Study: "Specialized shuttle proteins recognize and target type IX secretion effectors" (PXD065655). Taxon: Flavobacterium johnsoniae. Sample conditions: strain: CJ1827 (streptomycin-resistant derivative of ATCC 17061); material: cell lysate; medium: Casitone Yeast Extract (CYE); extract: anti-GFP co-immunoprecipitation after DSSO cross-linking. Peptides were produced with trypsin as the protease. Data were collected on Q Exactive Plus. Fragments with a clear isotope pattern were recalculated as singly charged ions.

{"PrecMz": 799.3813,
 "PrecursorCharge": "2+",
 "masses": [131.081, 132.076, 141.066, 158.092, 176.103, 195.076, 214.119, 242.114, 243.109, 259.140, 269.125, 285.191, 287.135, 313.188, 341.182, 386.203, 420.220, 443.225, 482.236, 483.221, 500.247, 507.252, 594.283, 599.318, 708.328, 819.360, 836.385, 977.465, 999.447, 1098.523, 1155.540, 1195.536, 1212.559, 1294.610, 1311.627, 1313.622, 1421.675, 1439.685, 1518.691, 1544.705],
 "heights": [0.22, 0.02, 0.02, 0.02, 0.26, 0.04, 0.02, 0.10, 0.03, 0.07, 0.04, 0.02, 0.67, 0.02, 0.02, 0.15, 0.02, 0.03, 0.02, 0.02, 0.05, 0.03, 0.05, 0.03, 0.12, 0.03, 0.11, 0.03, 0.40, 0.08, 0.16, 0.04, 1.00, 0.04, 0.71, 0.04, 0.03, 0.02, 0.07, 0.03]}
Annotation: 1212.559: y(12), 1311.627: y(13), 287.135: b(2), 999.447: y(9), 131.081: a(1), 1155.540: y(11), 386.203: b(3), 708.328: y(7), 836.385: y(8), 1098.523: y(10), 259.140: a(2), 594.283: y(6), 500.247: b(5), 1195.536: y(12)-NH3, 269.125: b(2)-H2O, 1294.610: y(13)-NH3, 243.109: int(QN), 599.318: b(6), 1421.675: y(14)-H2O, 507.252: y(5), 443.225: b(4), 819.360: y(8)-NH3, 1439.685: y(14), 420.220: y(4), 158.092: y(1)-NH3, 483.221: b(5)-NH3, 313.188: int(VGGV), 214.119: int(VGG), 482.236: b(5)-H2O
Suggested sequence: (cam)-TQVGGVYQNSSSTGR [80%]; else something unlisted [20%]
Precursor neutral mass: 1596.748 Da